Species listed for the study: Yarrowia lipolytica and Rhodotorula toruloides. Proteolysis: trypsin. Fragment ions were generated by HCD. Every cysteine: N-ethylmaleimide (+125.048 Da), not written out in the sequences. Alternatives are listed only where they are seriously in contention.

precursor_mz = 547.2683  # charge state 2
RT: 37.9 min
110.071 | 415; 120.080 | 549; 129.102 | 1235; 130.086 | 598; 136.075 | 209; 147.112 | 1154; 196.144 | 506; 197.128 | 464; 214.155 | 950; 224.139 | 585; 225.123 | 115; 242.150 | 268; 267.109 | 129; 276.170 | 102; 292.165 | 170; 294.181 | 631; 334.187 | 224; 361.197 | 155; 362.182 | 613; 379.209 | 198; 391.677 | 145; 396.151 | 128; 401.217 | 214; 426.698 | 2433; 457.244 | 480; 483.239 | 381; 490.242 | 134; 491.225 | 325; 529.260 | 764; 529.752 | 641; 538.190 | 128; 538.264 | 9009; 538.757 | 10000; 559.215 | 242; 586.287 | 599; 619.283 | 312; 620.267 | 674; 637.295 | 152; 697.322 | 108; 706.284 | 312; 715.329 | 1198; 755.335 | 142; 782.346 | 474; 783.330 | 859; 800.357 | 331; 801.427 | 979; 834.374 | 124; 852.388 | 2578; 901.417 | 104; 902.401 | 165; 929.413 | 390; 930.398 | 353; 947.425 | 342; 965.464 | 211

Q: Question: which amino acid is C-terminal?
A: K = lysine.

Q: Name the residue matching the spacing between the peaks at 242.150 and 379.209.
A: With a residue mass of 137.059, histidine (H) matches the gap of 137.059.

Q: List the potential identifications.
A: QLHEEYFK (secure, 99%)

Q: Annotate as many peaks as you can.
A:
m/z 110.071: immonium H
m/z 120.080: immonium F
m/z 129.102: y1-H2O
m/z 130.086: y1-NH3
m/z 136.075: immonium Y
m/z 147.112: y1
m/z 214.155: a2
m/z 224.139: b2-H2O
m/z 225.123: b2-NH3
m/z 242.150: b2
m/z 267.109: int. HE
m/z 276.170: y2-H2O
m/z 294.181: y2
m/z 361.197: b3-H2O
m/z 362.182: b3-NH3
m/z 379.209: b3
m/z 391.677: b6-H2O(2+)
m/z 396.151: int. HEE
m/z 426.698: y6(2+)
m/z 457.244: y3
m/z 483.239: y7(2+)
m/z 490.242: b4-H2O
m/z 491.225: b4-NH3
m/z 538.264: p-H2O(2+)
m/z 538.757: p-NH3(2+)
m/z 559.215: int. HEEY
m/z 586.287: y4
m/z 619.283: b5-H2O
m/z 620.267: b5-NH3
m/z 637.295: b5
m/z 697.322: y5-H2O
m/z 715.329: y5
m/z 782.346: b6-H2O
m/z 783.330: b6-NH3
m/z 800.357: b6
m/z 834.374: y6-H2O
m/z 852.388: y6
m/z 929.413: b7-H2O
m/z 930.398: b7-NH3
m/z 947.425: b7
m/z 965.464: y7